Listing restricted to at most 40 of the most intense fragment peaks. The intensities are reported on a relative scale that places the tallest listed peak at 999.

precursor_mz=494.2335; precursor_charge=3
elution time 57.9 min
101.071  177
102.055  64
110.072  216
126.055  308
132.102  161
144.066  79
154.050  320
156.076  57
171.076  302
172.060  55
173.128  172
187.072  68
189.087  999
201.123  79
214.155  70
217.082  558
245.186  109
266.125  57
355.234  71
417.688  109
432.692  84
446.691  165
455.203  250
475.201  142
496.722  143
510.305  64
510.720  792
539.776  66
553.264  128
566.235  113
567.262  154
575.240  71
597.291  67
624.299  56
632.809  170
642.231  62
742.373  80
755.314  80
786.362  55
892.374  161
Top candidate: SEADASHC(cam)IHQIL - 55% / ADASHC(cam)IHQILES - 45%
Another sequence also explains some of the peaks.
Measured neutral mass: 1479.679 Da
Ions assigned for the first candidate:
101.071  177 immonium Q
102.055  64 immonium E
110.072  216 immonium H
126.055  308 ?
132.102  161 y1
144.066  79 ?
154.050  320 ?
156.076  57 ?
171.076  302 ?
172.060  55 ?
173.128  172 ?
187.072  68 ?
189.087  999 a2
201.123  79 ?
214.155  70 ?
217.082  558 b2
245.186  109 y2
266.125  57 ?
355.234  71 y3-H2O
417.688  109 ?
432.692  84 ?
446.691  165 ?
455.203  250 ?
475.201  142 ?
496.722  143 ?
510.305  64 y4
510.720  792 ?
539.776  66 y9(2+)
553.264  128 ?
566.235  113 ?
567.262  154 ?
575.240  71 ?
597.291  67 y10(2+)
624.299  56 y11-NH3(2+)
632.809  170 y11(2+)
642.231  62 ?
742.373  80 ?
755.314  80 ?
786.362  55 ?
892.374  161 ?

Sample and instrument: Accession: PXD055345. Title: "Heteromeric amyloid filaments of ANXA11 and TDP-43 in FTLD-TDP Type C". Organism: Homo sapiens. Sample details: material: prefrontal cortex, sarkosyl-insoluble filament extract; clinical group: FTLD-TDP type C; extract: sarkosyl-insoluble, chymotrypsin digest; fraction: 1. The protease here was chymotrypsin. The fragmentation method was HCD, and the measurements were made on Q Exactive Plus.